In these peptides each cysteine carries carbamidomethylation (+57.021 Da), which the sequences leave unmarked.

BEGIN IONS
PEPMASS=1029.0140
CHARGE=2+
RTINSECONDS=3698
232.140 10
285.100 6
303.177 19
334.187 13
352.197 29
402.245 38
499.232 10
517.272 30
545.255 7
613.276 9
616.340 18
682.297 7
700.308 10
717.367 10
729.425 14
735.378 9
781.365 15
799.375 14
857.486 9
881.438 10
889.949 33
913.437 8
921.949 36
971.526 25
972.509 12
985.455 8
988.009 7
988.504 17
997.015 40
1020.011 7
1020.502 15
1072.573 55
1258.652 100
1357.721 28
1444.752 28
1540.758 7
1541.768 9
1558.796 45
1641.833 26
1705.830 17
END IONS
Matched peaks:
232.140 y2
303.177 y3
402.245 y4
517.272 y5
616.340 y6
729.425 y7
857.486 y8
971.526 y9
1072.573 y10
1258.652 y11
1357.721 y12
1444.752 y13
1558.796 y14
1705.830 y15
921.949 y16++
352.197 b3
499.232 b4
613.276 b5
700.308 b6
799.375 b7
985.455 b8
1540.758 b13
1541.768 y14-NH3
1641.833 y15-CH4SO
889.949 y16-CH4SO++
334.187 b3-H2O
682.297 b6-H2O
735.378 b7-CH4SO
781.365 b7-H2O
997.015 precursor-CH4SO++
1020.011 precursor-H2O++
1020.502 precursor-NH3++
285.100 int. HM[Oxidation]
Peptide: LTHM[Oxidation]NSVWTNQLVDVAGR
Certainty: 99%
Calculated mass: 2056.0160 Da | Mass error: -1.2 ppm | Backbone bonds with an ion: 15 of 17 | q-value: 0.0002 | Source protein: TonB-dependent receptor, plug (PBR_0363, D8DY14) | Taxon: Segatella baroniae | Observed mass: 2056.013 Da

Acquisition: Taxonomy: Segatella baroniae B14. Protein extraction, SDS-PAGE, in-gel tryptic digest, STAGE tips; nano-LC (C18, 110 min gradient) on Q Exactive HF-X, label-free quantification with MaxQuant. Sample conditions: strain: B14; material: cells; medium: M2-B. Proteins were cut into peptides with trypsin. The technique used to fragment the peptides was HCD.